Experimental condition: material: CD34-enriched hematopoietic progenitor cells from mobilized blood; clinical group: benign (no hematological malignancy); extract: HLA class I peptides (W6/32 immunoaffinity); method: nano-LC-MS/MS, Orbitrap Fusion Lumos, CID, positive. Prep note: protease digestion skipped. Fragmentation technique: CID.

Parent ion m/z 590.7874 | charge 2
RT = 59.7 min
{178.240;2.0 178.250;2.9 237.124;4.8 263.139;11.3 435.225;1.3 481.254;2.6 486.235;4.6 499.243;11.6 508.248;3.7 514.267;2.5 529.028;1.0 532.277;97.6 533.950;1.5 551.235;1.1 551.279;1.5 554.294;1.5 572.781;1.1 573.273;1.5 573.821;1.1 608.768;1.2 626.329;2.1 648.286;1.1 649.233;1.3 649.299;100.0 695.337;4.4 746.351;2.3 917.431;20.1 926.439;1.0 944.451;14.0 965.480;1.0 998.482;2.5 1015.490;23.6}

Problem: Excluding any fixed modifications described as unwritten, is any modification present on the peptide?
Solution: No modifications to list.

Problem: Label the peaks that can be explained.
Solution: 237.124 (y2 +AF); 435.225 (y4 +PT); 532.277 (y5 +P); 695.337 (y6 +Y); 486.235 (b4); 649.299 (b5 +Y); 746.351 (b6 +P); 944.451 (b8 +PT); 1015.490 (b9 +A); 514.267 (y5-H2O); 926.439 (b8-H2O)

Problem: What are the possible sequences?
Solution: YPPQYPPTAF
Chance of being right: 0.99
Close rivals: nothing close

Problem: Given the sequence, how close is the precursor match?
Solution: The calculated m/z is 590.7873, so the error is +0.2 ppm.